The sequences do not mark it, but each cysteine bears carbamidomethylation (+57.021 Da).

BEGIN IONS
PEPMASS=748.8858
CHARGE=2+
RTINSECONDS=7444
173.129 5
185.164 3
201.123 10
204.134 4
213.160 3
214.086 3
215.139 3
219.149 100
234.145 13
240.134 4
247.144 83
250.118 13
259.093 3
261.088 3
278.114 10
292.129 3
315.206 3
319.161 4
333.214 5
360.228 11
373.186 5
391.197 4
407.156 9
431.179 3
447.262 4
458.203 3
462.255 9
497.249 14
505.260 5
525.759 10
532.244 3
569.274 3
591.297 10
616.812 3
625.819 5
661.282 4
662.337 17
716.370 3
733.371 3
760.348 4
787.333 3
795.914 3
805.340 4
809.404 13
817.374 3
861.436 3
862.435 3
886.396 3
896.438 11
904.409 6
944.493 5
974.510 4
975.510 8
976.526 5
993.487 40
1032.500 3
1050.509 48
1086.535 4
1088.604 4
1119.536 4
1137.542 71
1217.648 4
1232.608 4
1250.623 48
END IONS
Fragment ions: 234.15 y2+ +SK, 333.21 y3+ +V, 462.26 y4+ +E, 591.30 y5+ +E, 662.34 y6+ +A, 809.40 y7+ +F, 896.44 y8+ +S, 993.49 y9+ +P, 497.25 y9++, 1050.51 y10+ +G, 525.76 y10++, 1137.54 y11+ +S, 569.27 y11++, 1250.62 y12+ +L, 625.82 y12++, 247.14 b2+ +FV, 360.23 b3+ +L, 447.26 b4+ +S, 315.21 y3-H2O+, 1032.50 y10-H2O+, 1119.54 y11-H2O+, 1232.61 y12-H2O+, 616.81 y12-H2O++, 219.15 a2+, 173.13 int LS-CO, 185.16 int VL-CO, 201.12 int LS, 213.16 int VL, 259.09 int EE, 532.24 int PSFAE, 661.28 int PSFAEE
Top candidate: FVLSGPSFAEEVSK (almost certain)
Molecular formula: C69H105N15O22
Precursor error: +0.8 ppm
Matched intensity: 79%
Protein match: Glycerol-3-phosphate dehydrogenase [NAD(P)+] (gpsA, O67555)
Position in protein: 123-136
Protein's organism: Aquifex aeolicus
Measured neutral mass: 1495.757 Da
Termini: one end was not made by the enzyme
Order not fixed by the main ion series: F1-V2, S13-K14

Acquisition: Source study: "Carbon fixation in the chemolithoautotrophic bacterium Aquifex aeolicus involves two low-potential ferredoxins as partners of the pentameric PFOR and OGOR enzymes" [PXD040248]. The sample material stems from Aquifex aeolicus. Experimental condition: strain: VF5; material: cells; medium: SME mineral medium with thiosulfate under H2/CO2; time: late exponential phase; extract: total protein extract (5% SDS), S-Trap digestion. Cleaved with trypsin. Spectra from Q Exactive, fragmentation method HCD.